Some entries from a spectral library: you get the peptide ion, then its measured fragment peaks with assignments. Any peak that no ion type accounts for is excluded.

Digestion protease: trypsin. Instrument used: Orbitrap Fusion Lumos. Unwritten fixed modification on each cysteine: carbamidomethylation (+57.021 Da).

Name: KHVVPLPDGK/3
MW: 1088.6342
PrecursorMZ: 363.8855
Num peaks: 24
101.107 53 a1
110.071 172 Imm-H
129.102 336 y1-H2O
130.086 99 y1-NH3
147.112 124 y1
185.092 101 int. PD-CO
186.123 154 y2-H2O
204.134 999 y2
208.611 141 y4 2+
213.087 147 int. PD
237.134 151 int. HV
249.134 145 b2-NH3
266.160 261 b2
270.108 128 int. PDG
281.178 90 b5 2+
301.150 88 y3-H2O
319.161 512 y3
336.205 89 int. HVV
347.220 141 b3-H2O
348.205 60 b3-NH3
398.203 245 y4-H2O
416.214 992 y4
464.295 317 b4
529.302 70 y5
Assignment confidence: 99%

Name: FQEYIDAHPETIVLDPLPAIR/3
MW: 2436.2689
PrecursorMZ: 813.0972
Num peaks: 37
110.071 81 Imm-H
120.081 414 Imm-F
136.076 17 Imm-Y
175.119 41 y1
209.103 22 int. AH
258.108 21 int. QE
259.107 88 b2-NH3
276.134 194 b2
293.112 15 int. EY
324.131 30 int. DAH
328.150 27 int. PET
392.181 15 int. YID
405.177 73 b3
437.213 18 int. IDAH
439.265 60 y4-NH3
441.233 18 int. PETI
456.292 129 y4
569.376 16 y5
649.404 15 y6-NH3
666.429 999 y6
781.456 109 y7
894.541 102 y8
993.610 89 y9
1004.442 32 b8
1106.689 24 y10
1207.742 45 y11
1313.581 17 b11-H2O
1336.783 21 y12
1433.833 373 y13
1552.886 33 y14-H2O
1570.891 47 y14
1756.952 28 y16
1870.039 23 y17
2033.094 35 y18
2144.123 27 y19-H2O
2162.143 91 y19
2273.180 19 y20-NH3
Assignment confidence: 99%

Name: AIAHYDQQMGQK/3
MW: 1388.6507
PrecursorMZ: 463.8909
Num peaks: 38
101.071 201 Imm-Q
104.053 107 Imm-M
110.071 738 Imm-H
129.102 316 y1-H2O
130.086 122 y1-NH3
136.075 67 Imm-Y
147.113 238 y1
157.133 999 a2
181.108 222 int. AH-CO
185.129 120 b2
186.087 68 int. GQ
209.103 717 int. AH
257.161 74 y2-H2O
258.144 103 y2-NH3
273.134 50 int. HY-CO
301.128 82 int. HY
315.165 95 y3-NH3
317.128 65 int. QMG
322.187 121 int. IAH
332.193 432 y3
365.229 53 a4
372.166 232 int. AHY
393.225 95 b4
416.158 126 int. HYD
487.192 250 int. AHYD
556.285 54 b5
574.265 232 y5-NH3
671.319 139 b6
702.321 245 y6-NH3
799.367 136 b7
817.357 90 y7-NH3
834.376 147 y7
980.416 237 y8-NH3
997.437 388 y8
1117.469 152 y9-NH3
1134.499 191 y9
1188.514 83 y10-NH3
1205.537 118 y10
Assignment confidence: 99%

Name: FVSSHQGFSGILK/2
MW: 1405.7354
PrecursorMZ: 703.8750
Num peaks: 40
110.071 225 Imm-H
120.081 579 Imm-F
129.102 385 y1-H2O
130.086 307 y1-NH3
147.113 660 y1
219.149 999 a2
225.097 107 int. SH
242.186 110 y2-H2O
247.143 357 b2
260.196 610 y2
266.125 106 int. HQ
312.131 64 int. SSH
316.166 70 b3-H2O
334.176 62 b3
430.303 70 y4
440.191 83 int. SSHQ
480.216 82 b9-H2O 2+
517.336 147 y5
530.273 172 a5
540.258 88 b5-H2O
558.264 94 b5
571.801 73 y11-H2O 2+
572.291 132 y11-NH3 2+
686.331 341 b6
695.366 75 precursor-NH3 2+
721.423 725 y7
743.346 83 b7
832.459 349 y8-NH3
849.478 428 y8
890.411 102 b8
986.539 451 y9
1016.467 189 b10-H2O
1017.449 131 b10-NH3
1034.470 567 b10
1073.577 154 y10
1119.552 287 a11
1142.587 71 y11-H2O
1147.549 402 b11
1160.603 897 y11
1259.670 235 y12
Assignment confidence: 99%

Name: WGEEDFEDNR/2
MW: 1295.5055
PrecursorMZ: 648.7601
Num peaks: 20
102.055 62 Imm-E
120.081 54 Imm-F
159.091 999 Imm-W
175.119 180 y1
187.071 41 int. GE
244.108 156 b2
272.135 66 y2-NH3
289.161 644 y2
373.150 128 b3
404.187 191 y3
502.196 38 b4
533.230 232 y4
680.298 619 y5
795.326 513 y6
906.361 152 y7-H2O
924.366 393 y7
1035.404 68 y8-H2O
1053.410 319 y8
1092.428 44 y9-H2O
1110.430 870 y9
Assignment confidence: 99%

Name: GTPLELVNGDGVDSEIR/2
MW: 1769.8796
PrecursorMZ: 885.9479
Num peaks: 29
175.118 112 y1
183.149 232 int. PL-CO
211.144 209 int. PL
238.118 92 b3-H2O
243.134 57 int. LE
288.204 125 y2
340.186 456 int. PLE
351.199 43 b4-H2O
453.271 247 int. PLEL
480.244 99 b5-H2O
498.254 101 b5
504.276 295 y4
552.333 70 int. PLELV
593.327 134 b6-H2O
611.336 52 b6
619.302 91 y5
692.395 109 b7-H2O
775.392 420 y7
806.908 149 y15 2+
890.412 105 y8
947.441 484 y9
1044.456 102 y10-NH3
1061.483 999 y10
1143.533 38 y11-NH3
1160.550 676 y11
1273.633 511 y12
1402.679 320 y13
1515.766 79 y14
1594.809 82 y15-H2O
Assignment confidence: 99%